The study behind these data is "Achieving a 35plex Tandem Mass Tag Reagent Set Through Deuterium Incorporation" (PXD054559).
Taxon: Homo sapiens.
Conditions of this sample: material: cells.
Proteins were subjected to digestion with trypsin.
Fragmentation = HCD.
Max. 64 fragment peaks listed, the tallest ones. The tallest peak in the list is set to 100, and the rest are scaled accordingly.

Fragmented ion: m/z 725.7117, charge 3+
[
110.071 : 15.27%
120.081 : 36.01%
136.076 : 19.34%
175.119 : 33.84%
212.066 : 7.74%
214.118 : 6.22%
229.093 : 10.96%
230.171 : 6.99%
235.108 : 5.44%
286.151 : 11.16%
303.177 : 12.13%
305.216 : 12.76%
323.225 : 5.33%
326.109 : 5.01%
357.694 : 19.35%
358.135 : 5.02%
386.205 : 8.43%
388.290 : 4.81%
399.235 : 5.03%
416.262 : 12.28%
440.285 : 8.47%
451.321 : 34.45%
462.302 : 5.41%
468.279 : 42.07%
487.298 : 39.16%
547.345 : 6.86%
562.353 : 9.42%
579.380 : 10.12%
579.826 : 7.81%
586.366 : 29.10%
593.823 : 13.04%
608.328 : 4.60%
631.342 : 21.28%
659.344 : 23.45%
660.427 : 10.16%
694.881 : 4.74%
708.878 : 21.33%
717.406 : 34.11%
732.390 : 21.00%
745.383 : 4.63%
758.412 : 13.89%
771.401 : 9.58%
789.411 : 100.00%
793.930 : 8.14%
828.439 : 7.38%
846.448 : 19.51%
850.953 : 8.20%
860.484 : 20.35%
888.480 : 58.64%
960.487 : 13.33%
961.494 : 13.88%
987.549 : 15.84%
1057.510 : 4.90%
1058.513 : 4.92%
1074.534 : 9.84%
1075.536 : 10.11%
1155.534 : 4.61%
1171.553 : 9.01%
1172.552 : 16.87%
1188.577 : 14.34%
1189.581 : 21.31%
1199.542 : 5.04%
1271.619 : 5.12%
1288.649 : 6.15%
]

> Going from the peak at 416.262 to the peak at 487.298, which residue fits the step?
The gap is 71.036, which matches alanine (A), residue mass 71.037.

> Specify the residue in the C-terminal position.
Arginine (R)

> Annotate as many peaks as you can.
136.076 [Imm-Y]; 175.119 [y1]; 214.118 [internal VN]; 229.093 [internal NN]; 286.151 [y2-NH3]; 303.177 [y2]; 305.216 [intact tag]; 358.135 [internal NNE]; 399.235 [y3-NH3]; 416.262 [y3]; 440.285 [a1]; 468.279 [b1]; 487.298 [y4]; 586.366 [y5]; 631.342 [b2]; 717.406 [y6]; 732.390 [b3]; 771.401 [b4-H2O]; 789.411 [b4]; 828.439 [y7-H2O]; 846.448 [y7]; 860.484 [a5]; 888.480 [b5]; 960.487 [y8]; 961.494 [y8 iso1]; 987.549 [b6]; 1057.510 [y9-NH3]; 1058.513 [y9-NH3 iso1]; 1074.534 [y9]; 1075.536 [y9 iso1]; 1171.553 [y10-NH3]; 1188.577 [y10]

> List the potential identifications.
(tmtpro)-YYTGVVNNNEMVALQR, probability 99%

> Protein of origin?
Helicase-like transcription factor (HLTF, Q14527), residues 72 to 87.